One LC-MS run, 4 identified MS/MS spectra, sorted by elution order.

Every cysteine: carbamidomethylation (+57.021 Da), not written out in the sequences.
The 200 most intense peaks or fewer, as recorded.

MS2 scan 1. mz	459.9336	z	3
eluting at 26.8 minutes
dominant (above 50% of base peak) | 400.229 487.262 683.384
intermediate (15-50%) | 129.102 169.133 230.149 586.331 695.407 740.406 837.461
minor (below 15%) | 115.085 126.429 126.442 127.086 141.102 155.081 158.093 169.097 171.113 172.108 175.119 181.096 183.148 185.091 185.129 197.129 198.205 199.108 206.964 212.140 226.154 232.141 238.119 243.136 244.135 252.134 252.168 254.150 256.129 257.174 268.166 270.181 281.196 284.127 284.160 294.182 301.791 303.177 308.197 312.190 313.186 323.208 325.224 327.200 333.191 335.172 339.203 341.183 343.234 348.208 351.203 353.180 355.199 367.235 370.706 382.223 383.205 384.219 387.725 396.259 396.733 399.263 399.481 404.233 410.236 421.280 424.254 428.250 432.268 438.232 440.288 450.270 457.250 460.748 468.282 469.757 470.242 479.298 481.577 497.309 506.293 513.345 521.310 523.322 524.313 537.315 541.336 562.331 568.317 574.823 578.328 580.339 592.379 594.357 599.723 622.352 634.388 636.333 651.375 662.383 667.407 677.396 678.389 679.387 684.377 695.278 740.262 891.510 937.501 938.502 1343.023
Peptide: TKLPTPGPVSPAGR
ID confidence: secure
Mods: none | Error: +1.0 ppm | Intensity explained: 80% | Neutral mass: 1376.779 Da | Residues whose order the peaks leave open: T1-K2
Marked peaks: 487.262 y5+, 400.229 y4+, 683.384 y7+, 837.461 y9+, 740.406 y8+, 586.331 y6+, 695.407 b7+, 169.133 internal PV-CO, 230.149 b2+, 541.336 b5+, 343.234 b3+, 197.129 internal PV, 155.081 internal PG, 199.108 internal PT, 677.396 b7-H2O+, 303.177 y3+, 523.322 b5-H2O+, 325.224 b3-H2O+, 175.119 y1+, 440.288 b4+, 353.180 internal PTPG, 171.113 internal PT-CO, 351.203 internal PGPV, 244.135 y5++, 181.096 internal PT-H2O, 284.160 internal PVS, 438.232 internal PGPVS, 396.733 b8++, 312.190 internal LPT, 383.205 y4-NH3+, 256.129 internal TPG, 127.086 internal PG-CO, 212.140 b2-H2O+, 232.141 y2+, 348.208 b7++, 370.706 y8++, 252.134 internal PGP, 294.182 internal LPT-H2O, 185.091 internal SP, 238.119 internal TPG-H2O, 574.823 y12++, 141.102 internal PA-CO, 568.317 y6-H2O+, 169.097 internal PA, 333.191 y7-H2O++, 355.199 internal VSPA, 341.183 internal GPVS, 387.725 b8-H2O++, 254.150 internal GPV, 339.203 b7-H2O++, 158.093 y1-NH3+, 469.757 y10++

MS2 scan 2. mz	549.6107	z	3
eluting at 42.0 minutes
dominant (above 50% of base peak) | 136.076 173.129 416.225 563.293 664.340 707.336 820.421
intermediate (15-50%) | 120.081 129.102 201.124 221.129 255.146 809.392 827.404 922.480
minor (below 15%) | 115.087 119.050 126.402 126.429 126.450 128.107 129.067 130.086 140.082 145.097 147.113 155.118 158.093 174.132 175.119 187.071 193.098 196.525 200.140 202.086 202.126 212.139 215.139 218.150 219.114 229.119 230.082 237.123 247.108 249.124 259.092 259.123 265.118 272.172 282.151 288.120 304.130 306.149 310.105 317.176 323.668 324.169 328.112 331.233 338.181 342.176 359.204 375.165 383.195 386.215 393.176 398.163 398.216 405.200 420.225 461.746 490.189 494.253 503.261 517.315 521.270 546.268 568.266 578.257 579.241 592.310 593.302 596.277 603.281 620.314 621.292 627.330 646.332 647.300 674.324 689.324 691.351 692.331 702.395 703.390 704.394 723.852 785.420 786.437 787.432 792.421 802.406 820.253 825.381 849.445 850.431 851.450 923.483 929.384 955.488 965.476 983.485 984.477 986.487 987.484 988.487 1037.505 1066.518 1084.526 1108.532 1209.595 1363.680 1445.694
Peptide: KAGYTADLYTFGSPR
ID confidence: secure
Mods: none | Error: +0.2 ppm | Intensity explained: 71% | Neutral mass: 1645.810 Da | Residues whose order the peaks leave open: K1-A2, G3-Y4
Marked peaks: 136.076 immonium Y, 416.225 y4+, 664.340 y6+, 563.293 y5+, 707.336 b7+, 820.421 b8+, 120.081 b3-H2O++, 827.404 y7+, 809.392 y7-H2O+, 255.146 y2-NH3+, 221.129 internal TF-CO, 922.480 y8-H2O+, 983.485 b9+, 359.204 y3+, 792.421 a8+, 398.216 y4-H2O+, 1066.518 b10-H2O+, 272.172 y2+, 802.406 b8-H2O+, 646.332 y6-H2O+, 175.119 y1+, 592.310 b6+, 503.261 b5-H2O+, 288.120 internal TAD, 420.225 b4+, 1037.505 y9-H2O+, 237.123 internal YT-CO, 265.118 internal YT, 249.124 internal TF, 689.324 b7-H2O+, 1084.526 b10+, 461.746 y8-H2O++, 200.140 b2+, 1209.595 y11-H2O+, 405.200 y7-H2O++, 521.270 b5+, 1108.532 y10-H2O+, 247.108 internal YT-H2O, 546.268 y5-NH3+, 955.488 a9+, 282.151 y5++, 965.476 b9-H2O+, 393.176 internal AGYT, 342.176 y3-NH3+, 229.119 internal DL, 923.483 y8-H2O+ isotope, 129.067 internal AG, 323.668 y6-H2O++, 187.071 internal AD, 158.093 y1-NH3+
Likely interfering peptide: SLEESIHM[Oxidation]GQWLAK (3+, m/z 548.94): 147.113 y1+, 201.124 b2+, 218.150 y2+, 331.233 y3+, 517.315 y4+, 702.395 y6+, 986.487 y8+

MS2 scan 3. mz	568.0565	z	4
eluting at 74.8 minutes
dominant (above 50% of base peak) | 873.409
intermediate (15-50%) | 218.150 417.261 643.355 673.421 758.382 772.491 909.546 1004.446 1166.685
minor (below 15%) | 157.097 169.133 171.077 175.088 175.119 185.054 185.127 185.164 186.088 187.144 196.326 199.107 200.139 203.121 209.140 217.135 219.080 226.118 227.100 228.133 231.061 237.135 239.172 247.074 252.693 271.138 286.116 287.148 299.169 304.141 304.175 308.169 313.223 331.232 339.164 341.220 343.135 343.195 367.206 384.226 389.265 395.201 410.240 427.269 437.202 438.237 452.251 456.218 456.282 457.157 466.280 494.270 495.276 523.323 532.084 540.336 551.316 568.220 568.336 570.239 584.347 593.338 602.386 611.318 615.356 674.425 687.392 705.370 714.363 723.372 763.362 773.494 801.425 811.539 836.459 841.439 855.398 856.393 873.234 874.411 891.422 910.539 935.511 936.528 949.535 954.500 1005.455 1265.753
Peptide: FRLPEDDMVSGLHVASAILAK
ID confidence: secure
Mods: none | Error: +1.4 ppm | Intensity explained: 66% | Neutral mass: 2268.197 Da | Residues whose order the peaks leave open: F1-R2, P4-E5, G11-L12, S16-I18, A20-K21
Marked peaks: 873.409 b7+, 1004.446 b8+, 1166.685 y12+, 909.546 y9+, 673.421 y7+, 772.491 y8+, 417.261 b3+, 643.355 b5+, 758.382 b6+, 218.150 y2+, 1265.753 y13+, 287.148 b2-NH3+, 304.175 b2+, 395.201 internal SGLH, 331.232 y3+, 874.411 b7+ isotope, 855.398 b7-H2O+, 602.386 y6+, 237.135 internal HV, 457.157 internal PEDD, 200.139 y2-H2O+, 615.356 a5+, 674.425 y7+ isotope, 343.195 internal ASAI, 313.223 y3-H2O+, 209.140 internal HV-CO, 540.336 y11++, 185.127 internal AI, 389.265 a3+, 231.061 internal DD, 199.107 internal PE-CO, 308.169 internal GLH, 437.202 b7++, 247.074 internal DM, 219.080 internal DM-CO, 227.100 internal PE, 856.393 b7-H2O+ isotope, 1005.455 b8+ isotope, 773.494 y8+ isotope

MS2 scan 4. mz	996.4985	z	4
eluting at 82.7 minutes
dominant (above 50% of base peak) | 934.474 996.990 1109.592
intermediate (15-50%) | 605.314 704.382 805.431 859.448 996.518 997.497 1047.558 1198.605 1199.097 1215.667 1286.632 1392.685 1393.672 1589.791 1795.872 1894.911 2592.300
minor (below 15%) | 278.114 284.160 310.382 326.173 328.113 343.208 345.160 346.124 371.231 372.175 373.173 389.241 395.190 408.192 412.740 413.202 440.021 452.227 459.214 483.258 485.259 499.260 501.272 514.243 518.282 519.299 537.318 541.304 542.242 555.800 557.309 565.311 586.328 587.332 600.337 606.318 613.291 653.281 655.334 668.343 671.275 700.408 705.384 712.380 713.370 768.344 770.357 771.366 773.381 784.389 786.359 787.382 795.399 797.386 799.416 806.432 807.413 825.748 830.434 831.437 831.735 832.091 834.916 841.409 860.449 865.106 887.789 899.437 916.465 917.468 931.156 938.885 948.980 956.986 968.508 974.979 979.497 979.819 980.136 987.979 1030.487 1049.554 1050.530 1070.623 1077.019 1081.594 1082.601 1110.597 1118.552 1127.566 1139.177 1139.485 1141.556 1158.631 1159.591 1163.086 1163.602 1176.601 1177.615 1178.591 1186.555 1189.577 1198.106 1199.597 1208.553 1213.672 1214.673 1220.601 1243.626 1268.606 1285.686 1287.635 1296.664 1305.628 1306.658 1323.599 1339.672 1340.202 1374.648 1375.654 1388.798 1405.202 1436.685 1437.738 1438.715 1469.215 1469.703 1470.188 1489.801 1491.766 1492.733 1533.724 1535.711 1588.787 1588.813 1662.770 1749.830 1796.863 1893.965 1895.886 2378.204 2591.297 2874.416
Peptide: GGLSHIFFHLPETTEEVKETAAPVSEEIETVSEEIK
ID confidence: secure
Mods: none | Error: -2.2 ppm | Intensity explained: 54% | Neutral mass: 3981.965 Da | Residues whose order the peaks leave open: G1-H5, H9-L10, P11-E12, T13-E16, K18-E19, T20-A21, E34-K36
Marked peaks: 934.474 y8+, 1109.592 b10+, 805.431 y7+, 1047.558 y9+, 1198.605 b22++ isotope, 605.314 y5+, 1894.911 b17+, 1199.097 b22++ 2nd isotope, 1589.791 b29++, 1392.685 y12+, 2592.300 b24+ isotope, 704.382 y6+, 1795.872 b16+, 859.448 b8+, 2874.416 y26+, 346.124 internal SEE, 1176.601 y10+, 1198.106 b22++, 916.465 y17++, 1305.628 y11+, 1796.863 b16+ isotope, 565.311 b6+, 2591.297 b24+, 413.202 internal PVSE, 1199.597 b22++ 3rd isotope, 1588.787 y14+, 1081.594 a10+, 518.282 y4+, 284.160 internal PVS, 2378.204 b22-NH3+, 452.227 b5+, 1374.648 y12-H2O+, 1189.577 b22-NH3++, 1491.766 y13+, 1159.591 y10-NH3+, 372.175 internal EEI, 712.380 b7+, 705.384 y6+ isotope, 979.497 b27+++, 830.434 y15++, 389.241 y3+, 1339.672 b25++, 668.343 b12++, 371.231 y3-H2O+, 537.318 a6+, 1110.597 b10+ isotope, 1118.552 b20-NH3++, 655.334 internal PVSEEI, 328.113 internal SEE-H2O, 606.318 y5+ isotope, 860.449 b8+ isotope, 806.432 y7+ isotope, 373.173 internal ETAA, 1082.601 a10+ isotope, 1375.654 y12-H2O+ isotope

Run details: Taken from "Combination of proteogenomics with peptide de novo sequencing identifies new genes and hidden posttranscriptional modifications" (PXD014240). The sample was prepared from Sordaria macrospora. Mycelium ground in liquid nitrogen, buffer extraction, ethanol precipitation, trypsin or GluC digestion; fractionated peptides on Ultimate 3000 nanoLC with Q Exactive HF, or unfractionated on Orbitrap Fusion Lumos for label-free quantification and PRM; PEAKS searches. Experimental condition: strain: R19027 (wild type); genotype: wild type; genome: PRJNA391581; material: mycelium; time: 7 days; medium: BMM liquid medium; method: trypsin digestion, pH 8. Proteins were subjected to digestion with trypsin.